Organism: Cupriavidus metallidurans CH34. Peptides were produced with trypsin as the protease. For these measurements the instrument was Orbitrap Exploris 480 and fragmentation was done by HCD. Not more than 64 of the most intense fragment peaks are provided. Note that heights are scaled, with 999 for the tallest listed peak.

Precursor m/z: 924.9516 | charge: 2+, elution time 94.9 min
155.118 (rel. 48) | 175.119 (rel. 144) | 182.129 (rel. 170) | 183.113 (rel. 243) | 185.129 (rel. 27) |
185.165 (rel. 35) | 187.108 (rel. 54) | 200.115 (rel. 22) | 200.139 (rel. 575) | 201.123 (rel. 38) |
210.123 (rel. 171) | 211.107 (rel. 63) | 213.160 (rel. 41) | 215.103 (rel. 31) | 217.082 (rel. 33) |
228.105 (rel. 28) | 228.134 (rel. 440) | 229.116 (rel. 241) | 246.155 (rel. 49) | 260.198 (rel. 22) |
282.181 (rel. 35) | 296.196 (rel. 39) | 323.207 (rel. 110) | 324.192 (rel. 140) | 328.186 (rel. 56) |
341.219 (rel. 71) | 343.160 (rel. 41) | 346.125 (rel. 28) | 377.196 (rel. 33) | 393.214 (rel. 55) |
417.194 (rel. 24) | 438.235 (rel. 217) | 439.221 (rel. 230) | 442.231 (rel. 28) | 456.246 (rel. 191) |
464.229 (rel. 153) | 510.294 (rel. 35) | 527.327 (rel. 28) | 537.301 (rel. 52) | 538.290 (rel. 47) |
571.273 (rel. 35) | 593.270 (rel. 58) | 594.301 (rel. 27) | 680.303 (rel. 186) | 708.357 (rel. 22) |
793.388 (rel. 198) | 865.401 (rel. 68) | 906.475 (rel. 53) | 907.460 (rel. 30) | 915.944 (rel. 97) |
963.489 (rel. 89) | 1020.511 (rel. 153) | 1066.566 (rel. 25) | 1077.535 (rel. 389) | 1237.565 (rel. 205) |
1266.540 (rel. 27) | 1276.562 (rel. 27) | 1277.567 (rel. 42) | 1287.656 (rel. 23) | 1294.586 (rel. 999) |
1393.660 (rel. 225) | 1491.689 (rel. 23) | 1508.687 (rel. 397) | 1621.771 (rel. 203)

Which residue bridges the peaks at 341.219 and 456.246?
A difference of 115.027 is observed; it matches aspartate (D), residue mass 115.027.

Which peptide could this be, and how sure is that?
QVIDVGC[+57.0215]GGGILSESMAR
Confidence: 99%

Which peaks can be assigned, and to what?
y1 at 175.119 | y2 at 246.155 | y3 at 377.196 | y4 at 464.229 | y5 at 593.270 | y6 at 680.303 | y7 at 793.388 | y8 at 906.475 | y9 at 963.489 | y10 at 1020.511 | y11 at 1077.535 | y12 at 1237.565 | y13 at 1294.586 | y14 at 1393.660 | y15 at 1508.687 | y16 at 1621.771 | b2 at 228.134 | b3 at 341.219 | b4 at 456.246 | y13-H2O at 1276.562 | y13-NH3 at 1277.567 | b2-H2O at 210.123 | b2-NH3 at 211.107 | b3-H2O at 323.207 | b3-NH3 at 324.192 | b4-H2O at 438.235 | b4-NH3 at 439.221 | b5-H2O at 537.301 | b5-NH3 at 538.290 | a2 at 200.139 | p-H2O++ at 915.944 | int(LS-H2O) at 183.113 | int(VI-CO) at 185.165 | int(DV-CO) at 187.108 | int(LS) at 201.123 | int(VI) at 213.160 | int(DV) at 215.103 | int(SE) at 217.082 | int(ID) at 229.116 | int(VID) at 328.186 | int(LSES) at 417.194

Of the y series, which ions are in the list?
y1, y2, y3, y4, y5, y6, y7, y8, y9, y10, y11, y12, y13, y14, y15 and y16.

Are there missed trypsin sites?
No.

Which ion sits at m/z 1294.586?
The signal at m/z 1294.586 corresponds to y13, namely the last 13 residues (GCGGGILSESMAR), charge 1+.

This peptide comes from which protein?
Ubiquinone biosynthesis O-methyltransferase (ubiG, Q1LQH9), residues 66 to 83.